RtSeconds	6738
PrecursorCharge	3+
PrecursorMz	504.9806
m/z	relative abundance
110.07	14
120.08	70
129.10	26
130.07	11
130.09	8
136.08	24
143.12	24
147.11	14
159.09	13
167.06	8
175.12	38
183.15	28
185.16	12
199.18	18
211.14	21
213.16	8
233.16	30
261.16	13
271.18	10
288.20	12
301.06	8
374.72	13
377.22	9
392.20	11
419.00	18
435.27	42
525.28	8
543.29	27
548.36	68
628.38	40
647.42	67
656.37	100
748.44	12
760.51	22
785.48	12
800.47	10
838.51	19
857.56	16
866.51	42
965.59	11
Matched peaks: 175.12 y1 +R; 288.20 y2 +L; 435.27 y3 +F; 548.36 y4 +I; 647.42 y5 +V; 760.51 y6 +L; 857.56 y7 +P; 543.29 b4; 656.37 b5 +L; 377.22 b6(2+) +P; 866.51 b7 +L; 965.59 b8 +V; 271.18 y2-NH3; 525.28 b4-H2O; 143.12 a1; 628.38 a5; 838.51 a7; 183.15 int(LP-CO); 185.16 int(LV-CO); 211.14 int(LP); 213.16 int(LV); 233.16 int(IF-CO); 261.16 int(IF); 120.08 imm. F
Ranked matches: {"[+57.0215]-LRESLPLVIFLR": "weak, 55%", "LRE[+57.0215]SLPLVIFLR": "very weak, 15%", "another sequence or form": "very weak, 30%"}

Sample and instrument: This one is from Tenebrio molitor. The peptides come from proteins digested with trypsin. MS2 spectra: HCD, acquired on Q Exactive HF.